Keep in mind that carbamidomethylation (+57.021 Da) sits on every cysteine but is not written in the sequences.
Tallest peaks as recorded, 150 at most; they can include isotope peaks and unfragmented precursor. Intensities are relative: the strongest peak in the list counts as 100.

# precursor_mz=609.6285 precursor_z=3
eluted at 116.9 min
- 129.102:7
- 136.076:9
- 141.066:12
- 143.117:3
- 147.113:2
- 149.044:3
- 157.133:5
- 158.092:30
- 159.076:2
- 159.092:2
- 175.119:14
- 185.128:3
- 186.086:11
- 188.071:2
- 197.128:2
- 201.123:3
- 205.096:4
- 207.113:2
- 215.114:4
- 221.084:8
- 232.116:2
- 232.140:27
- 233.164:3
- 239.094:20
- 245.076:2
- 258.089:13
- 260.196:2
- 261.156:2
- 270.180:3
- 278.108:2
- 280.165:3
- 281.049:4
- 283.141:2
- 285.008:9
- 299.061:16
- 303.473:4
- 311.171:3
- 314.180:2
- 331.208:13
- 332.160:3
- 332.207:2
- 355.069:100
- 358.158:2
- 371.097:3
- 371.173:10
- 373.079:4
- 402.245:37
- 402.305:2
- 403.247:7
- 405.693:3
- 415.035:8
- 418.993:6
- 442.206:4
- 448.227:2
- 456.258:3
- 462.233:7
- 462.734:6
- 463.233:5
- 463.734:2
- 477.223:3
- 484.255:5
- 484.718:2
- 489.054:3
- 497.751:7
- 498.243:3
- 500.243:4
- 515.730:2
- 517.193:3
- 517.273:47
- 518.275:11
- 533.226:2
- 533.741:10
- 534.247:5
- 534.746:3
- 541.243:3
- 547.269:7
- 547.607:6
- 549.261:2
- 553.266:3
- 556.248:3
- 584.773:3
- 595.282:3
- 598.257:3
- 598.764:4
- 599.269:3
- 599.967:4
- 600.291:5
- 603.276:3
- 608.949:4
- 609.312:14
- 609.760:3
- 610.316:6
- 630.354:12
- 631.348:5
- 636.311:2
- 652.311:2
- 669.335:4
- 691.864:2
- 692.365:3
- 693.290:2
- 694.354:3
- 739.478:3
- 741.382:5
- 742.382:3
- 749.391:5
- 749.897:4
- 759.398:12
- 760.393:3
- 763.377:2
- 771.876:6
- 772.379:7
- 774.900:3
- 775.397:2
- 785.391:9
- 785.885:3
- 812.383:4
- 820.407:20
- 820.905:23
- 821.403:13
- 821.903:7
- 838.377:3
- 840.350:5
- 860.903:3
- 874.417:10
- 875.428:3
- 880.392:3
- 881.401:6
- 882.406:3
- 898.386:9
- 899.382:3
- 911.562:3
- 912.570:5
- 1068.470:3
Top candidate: NAPCLIFIDEIDAVGR plus an aluminium ion in place of three protons (+23.958 Da), site not determined 0.90
Species: Bacillus atrophaeus
Measured neutral mass: 1825.864 Da
Labelled peaks: 517.273: y5, 402.245: y4, 158.092: a2, 232.140: y2, 175.119: y1, 331.208: y3, 630.354: y6, 759.398: y7, 518.275: y5 isotope, 186.086: b2, 371.173: internal PCL, 898.386: y8, 403.247: y4 isotope, 484.255: internal PCLI, 741.382: y7-H2O, 500.243: y5-NH3, 669.335: b6, 215.114: y2-NH3, 812.383: y14-H2O 2+, 1068.470: b9, 899.382: y8 isotope, 556.248: b5, 742.382: y7-H2O isotope, 652.311: b6-NH3, 636.311: y11 2+, 283.141: b3, 314.180: y3-NH3, 358.158: internal EID

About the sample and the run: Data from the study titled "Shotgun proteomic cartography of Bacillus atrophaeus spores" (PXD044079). Taxonomy: Bacillus atrophaeus ATCC 9372. Conditions of this sample: strain: ATCC 9372; material: spores; extract: SDS-PAGE single band, trypsin digest. Digest: trypsin. Instrument = Q Exactive HF.